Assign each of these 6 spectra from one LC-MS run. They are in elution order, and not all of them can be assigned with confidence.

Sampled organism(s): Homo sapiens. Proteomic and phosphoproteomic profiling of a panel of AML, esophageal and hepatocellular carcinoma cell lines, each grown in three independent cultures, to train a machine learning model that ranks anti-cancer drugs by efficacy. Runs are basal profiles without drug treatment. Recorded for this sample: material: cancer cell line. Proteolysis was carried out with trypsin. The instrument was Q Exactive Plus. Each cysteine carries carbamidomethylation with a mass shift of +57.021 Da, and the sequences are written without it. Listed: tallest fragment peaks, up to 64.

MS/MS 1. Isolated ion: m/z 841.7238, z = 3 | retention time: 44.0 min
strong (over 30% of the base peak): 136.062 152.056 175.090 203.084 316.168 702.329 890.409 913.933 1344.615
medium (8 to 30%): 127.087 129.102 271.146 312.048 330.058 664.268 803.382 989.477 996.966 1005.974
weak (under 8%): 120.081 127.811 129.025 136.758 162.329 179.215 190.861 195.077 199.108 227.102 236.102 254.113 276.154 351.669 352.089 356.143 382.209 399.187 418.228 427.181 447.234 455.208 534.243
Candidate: AMIVPSS[Phospho]PSKTPEEVSTPAEEEK, probability 0.60 / AMIVPSSPSKT[Phospho]PEEVSTPAEEEK, probability 0.20 / AMIVPSSPS[Phospho]KTPEEVSTPAEEEK, probability 0.15
Same sequence; the site is what is uncertain.
Protein's organism: Homo sapiens
Fragment assignments (first sequence): {"276.154": "y2", "534.243": "y4", "702.329": "y6", "351.669": "y6++", "803.382": "y7", "890.409": "y8", "989.477": "y9", "1344.615": "y12", "203.084": "b2", "316.168": "b3", "129.102": "y1-H2O", "913.933": "y17-H3PO4++", "1005.974": "y19-H3PO4++", "175.090": "a2", "199.108": "internal TP", "227.102": "internal PE", "352.089": "internal PSS[Phospho]", "356.143": "internal PEE", "399.187": "internal TPAE", "427.181": "internal PAEE", "664.268": "internal PSS[Phospho]PSK"}

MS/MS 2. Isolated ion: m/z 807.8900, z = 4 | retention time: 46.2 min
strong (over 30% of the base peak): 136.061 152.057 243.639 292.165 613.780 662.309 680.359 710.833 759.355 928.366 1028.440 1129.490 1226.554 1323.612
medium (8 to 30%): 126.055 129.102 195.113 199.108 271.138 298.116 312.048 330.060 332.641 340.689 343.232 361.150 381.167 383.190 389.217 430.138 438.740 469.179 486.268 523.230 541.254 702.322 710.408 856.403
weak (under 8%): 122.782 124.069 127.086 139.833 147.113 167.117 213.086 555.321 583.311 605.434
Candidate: SPPTPTVTLGPDCPPPPPPPPPNNNNNNNSK, probability 0.90
Calculated mass: 3227.5306 Da
Protein's organism: Homo sapiens
Fragment assignments: {"147.113": "y1", "1129.490": "y10", "1226.554": "y11", "613.780": "y11++", "662.309": "y12++", "710.833": "y13++", "759.355": "y14++", "856.403": "y16++", "383.190": "b4", "680.359": "b7", "1323.612": "b13", "129.102": "y1-H2O", "702.322": "y13-NH3++", "167.117": "internal PP-CO", "195.113": "internal PP", "199.108": "internal PT", "213.086": "internal PD", "292.165": "internal PPP", "389.217": "internal PPPP", "430.138": "internal GPDC", "486.268": "internal PPPPP"}

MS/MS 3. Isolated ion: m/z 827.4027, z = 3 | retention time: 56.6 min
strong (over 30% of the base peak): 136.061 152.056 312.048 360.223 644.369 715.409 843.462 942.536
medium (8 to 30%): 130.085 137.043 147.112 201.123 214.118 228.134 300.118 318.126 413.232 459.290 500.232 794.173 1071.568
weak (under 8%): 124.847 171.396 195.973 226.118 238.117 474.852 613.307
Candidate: TTDLSIQS[Phospho]PSADLEVQAGQVNVK, probability 0.60 / TTDLS[Phospho]IQSPSADLEVQAGQVNVK, probability 0.15 / TTDLSIQSPS[Phospho]ADLEVQAGQVNVK, probability 0.15
Same sequence; the site is what is uncertain.
Protein's organism: Homo sapiens
Fragment assignments (first sequence): {"147.112": "y1", "360.223": "y3", "459.290": "y4", "644.369": "y6", "715.409": "y7", "843.462": "y8", "942.536": "y9", "1071.568": "y10", "318.126": "b3", "130.085": "y1-NH3", "300.118": "b3-H2O", "500.232": "b5-H2O", "613.307": "b6-H2O", "201.123": "internal LS", "214.118": "internal VN", "228.134": "internal VQ"}

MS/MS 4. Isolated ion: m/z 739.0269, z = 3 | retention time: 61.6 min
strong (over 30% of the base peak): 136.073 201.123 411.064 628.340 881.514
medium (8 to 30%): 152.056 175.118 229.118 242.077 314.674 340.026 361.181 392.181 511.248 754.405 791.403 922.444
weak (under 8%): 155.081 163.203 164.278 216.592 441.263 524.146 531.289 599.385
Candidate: DLYANTVLSGGTTMYPGIADR, probability 0.90
Calculated mass: 2214.0627 Da
Fragment assignments: {"175.118": "y1", "361.181": "y3", "531.289": "y5", "628.340": "y6", "314.674": "y6++", "791.403": "y7", "922.444": "y8", "229.118": "b2", "392.181": "b3", "201.123": "a2", "155.081": "internal PG", "136.073": "Imm-Y"}

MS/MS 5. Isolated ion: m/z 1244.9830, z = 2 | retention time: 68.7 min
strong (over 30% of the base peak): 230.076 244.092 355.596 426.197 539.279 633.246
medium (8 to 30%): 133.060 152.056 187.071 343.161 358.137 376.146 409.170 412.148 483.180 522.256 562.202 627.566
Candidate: DNLTLWTS[Phospho]DTQGDEAEAGEGGEN, probability 0.25 / DNLT[Phospho]LWTSDTQGDEAEAGEGGEN, probability 0.25 / DNLTLWTSDT[Phospho]QGDEAEAGEGGEN, probability 0.20 / DNLTLWT[Phospho]SDTQGDEAEAGEGGEN, probability 0.15
Same sequence; the site is what is uncertain.
Protein's organism: Homo sapiens
Fragment assignments (first sequence): {"133.060": "y1", "376.146": "y4", "562.202": "y6", "633.246": "y7", "230.076": "b2", "343.161": "b3", "244.092": "y2-H2O", "358.137": "y4-H2O", "426.197": "b4-H2O", "539.279": "b5-H2O", "187.071": "internal GE"}

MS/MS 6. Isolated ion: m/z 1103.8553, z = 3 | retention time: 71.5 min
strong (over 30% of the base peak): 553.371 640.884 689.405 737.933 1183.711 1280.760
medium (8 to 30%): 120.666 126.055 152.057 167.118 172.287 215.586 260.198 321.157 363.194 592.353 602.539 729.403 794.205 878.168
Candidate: YPLCSADAAVSTT[Phospho]PPGS[Phospho]PPPPPPLPEPPVLK, probability 0.10 / YPLCS[Phospho]ADAAVSTT[Phospho]PPGSPPPPPPLPEPPVLK, probability 0.10 / YPLCSADAAVS[Phospho]TT[Phospho]PPGSPPPPPPLPEPPVLK, probability 0.10 / YPLCS[Phospho]ADAAVSTTPPGS[Phospho]PPPPPPLPEPPVLK, probability 0.05
Same sequence; the site is what is uncertain.
Fragment assignments (first sequence): {"260.198": "y2", "553.371": "y5", "1183.711": "y11", "592.353": "y11++", "1280.760": "y12", "640.884": "y12++", "689.405": "y13++", "737.933": "y14++"}